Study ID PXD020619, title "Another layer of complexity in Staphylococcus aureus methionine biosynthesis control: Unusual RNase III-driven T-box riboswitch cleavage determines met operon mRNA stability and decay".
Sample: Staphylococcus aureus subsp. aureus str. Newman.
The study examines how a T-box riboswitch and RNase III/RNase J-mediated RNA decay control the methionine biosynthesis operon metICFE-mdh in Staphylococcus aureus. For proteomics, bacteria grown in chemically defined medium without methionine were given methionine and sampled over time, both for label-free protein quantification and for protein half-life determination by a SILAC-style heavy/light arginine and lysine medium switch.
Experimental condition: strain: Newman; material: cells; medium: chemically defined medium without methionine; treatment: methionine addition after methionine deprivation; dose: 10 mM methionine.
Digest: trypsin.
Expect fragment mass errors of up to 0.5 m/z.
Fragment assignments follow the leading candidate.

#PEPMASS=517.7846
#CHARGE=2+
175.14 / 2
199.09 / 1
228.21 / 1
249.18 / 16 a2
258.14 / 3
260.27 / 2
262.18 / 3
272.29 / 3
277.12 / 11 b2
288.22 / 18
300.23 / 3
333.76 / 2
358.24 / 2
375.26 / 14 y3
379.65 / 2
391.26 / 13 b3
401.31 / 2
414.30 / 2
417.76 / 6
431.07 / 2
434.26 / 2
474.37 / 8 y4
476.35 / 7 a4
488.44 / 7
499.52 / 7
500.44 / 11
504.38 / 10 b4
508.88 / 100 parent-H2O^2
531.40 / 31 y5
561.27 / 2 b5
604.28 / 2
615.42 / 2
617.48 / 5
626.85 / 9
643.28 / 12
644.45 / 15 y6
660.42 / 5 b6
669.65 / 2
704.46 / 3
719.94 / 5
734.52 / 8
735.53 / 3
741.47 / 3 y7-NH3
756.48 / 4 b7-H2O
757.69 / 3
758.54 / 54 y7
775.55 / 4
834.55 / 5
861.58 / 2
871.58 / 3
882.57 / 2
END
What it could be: {"YLNLGVNNK": "50%", "YLNIGVNNK": "50%"}
The I/L forms fit the peaks equally well.
Observed mass: 1033.555 Da